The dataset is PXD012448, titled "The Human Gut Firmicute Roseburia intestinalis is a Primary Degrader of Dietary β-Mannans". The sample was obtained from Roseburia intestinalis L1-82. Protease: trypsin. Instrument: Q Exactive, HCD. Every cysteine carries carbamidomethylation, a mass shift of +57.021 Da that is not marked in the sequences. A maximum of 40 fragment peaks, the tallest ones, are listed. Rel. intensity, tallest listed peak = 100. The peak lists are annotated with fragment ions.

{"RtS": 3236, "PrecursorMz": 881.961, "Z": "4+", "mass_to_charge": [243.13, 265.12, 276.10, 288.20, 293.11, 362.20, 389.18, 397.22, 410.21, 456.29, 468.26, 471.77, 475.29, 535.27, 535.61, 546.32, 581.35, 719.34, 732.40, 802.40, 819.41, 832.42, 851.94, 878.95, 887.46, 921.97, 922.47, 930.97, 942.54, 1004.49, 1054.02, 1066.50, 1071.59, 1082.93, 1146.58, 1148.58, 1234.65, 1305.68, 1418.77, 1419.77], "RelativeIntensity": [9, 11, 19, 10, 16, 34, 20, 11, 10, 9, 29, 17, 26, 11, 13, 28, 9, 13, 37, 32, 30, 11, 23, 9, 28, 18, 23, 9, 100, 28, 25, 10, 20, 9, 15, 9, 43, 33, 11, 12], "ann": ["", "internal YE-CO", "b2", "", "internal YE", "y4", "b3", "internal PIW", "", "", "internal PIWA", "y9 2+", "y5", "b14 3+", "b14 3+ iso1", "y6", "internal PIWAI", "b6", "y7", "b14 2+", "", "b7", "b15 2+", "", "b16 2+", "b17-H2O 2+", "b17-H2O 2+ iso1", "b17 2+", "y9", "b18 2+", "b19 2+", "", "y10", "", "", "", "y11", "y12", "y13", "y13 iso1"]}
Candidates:
- M(ox)QIKSDLKDVTAEQVASM(ox)VIAYEPIWAIGTGK | 99%
Mods: oxidation on M1 and oxidation on M18
Formula: C156H254N38O50S2
Monoisotopic mass: 3523.7942 Da
Explained intensity: 86%
Bonds covered: 18 of 31
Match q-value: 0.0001
From protein: Triosephosphate isomerase (tpiA, C7GDN1)
Position in protein: 145-176
Order not fixed by the main ion series: M1-Q2, K4-D6, K8-Q14, P24-I25, G29-K32